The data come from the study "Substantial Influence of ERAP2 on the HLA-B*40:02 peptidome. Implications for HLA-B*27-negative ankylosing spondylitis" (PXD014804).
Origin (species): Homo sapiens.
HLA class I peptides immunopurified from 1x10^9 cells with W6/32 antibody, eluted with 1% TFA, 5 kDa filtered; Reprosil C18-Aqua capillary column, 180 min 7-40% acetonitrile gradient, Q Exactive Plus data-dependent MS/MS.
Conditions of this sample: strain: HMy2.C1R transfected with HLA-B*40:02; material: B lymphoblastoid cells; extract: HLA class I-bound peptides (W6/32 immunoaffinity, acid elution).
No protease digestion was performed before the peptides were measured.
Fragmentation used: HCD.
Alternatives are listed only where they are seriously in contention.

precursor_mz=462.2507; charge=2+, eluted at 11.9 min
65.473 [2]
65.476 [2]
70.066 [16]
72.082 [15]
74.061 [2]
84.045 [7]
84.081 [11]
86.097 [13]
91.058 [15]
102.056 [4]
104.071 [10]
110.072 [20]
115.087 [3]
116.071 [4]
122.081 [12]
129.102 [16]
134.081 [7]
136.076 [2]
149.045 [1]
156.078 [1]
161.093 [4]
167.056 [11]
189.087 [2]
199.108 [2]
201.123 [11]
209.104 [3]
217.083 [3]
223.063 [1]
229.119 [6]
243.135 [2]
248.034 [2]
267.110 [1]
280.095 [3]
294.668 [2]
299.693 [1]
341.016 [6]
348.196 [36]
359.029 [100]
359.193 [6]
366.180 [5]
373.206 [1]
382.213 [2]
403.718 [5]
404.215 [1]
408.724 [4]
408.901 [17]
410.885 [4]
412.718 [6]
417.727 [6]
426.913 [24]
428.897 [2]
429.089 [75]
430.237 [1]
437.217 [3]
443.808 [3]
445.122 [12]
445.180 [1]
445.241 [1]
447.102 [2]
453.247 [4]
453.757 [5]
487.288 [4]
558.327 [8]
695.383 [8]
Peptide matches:
  VEHAKPTAA | very high, 99%
PTMs: none; Chemical formula: C40H66N12O13; Bonds covered: 7 of 8; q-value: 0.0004; Neutral mass: 922.487 Da; Residues whose order the peaks leave open: P6-T7
Assigned peaks:
imm P: 70.066
imm V: 72.082
imm T: 74.061
imm E-H2O: 84.045
imm K-NH3: 84.081
imm E: 102.056
imm H: 110.072
y2: 161.093
a2: 201.123
b2: 229.119
y7++: 348.196
y4: 359.193
b3: 366.180
b7-H2O++: 373.206
b7++: 382.213
y8-H2O++: 403.718
b8-H2O++: 408.724
y8++: 412.718
b8++: 417.727
b4: 437.217
p-H2O++: 453.247
y5: 487.288
y6: 558.327
y7: 695.383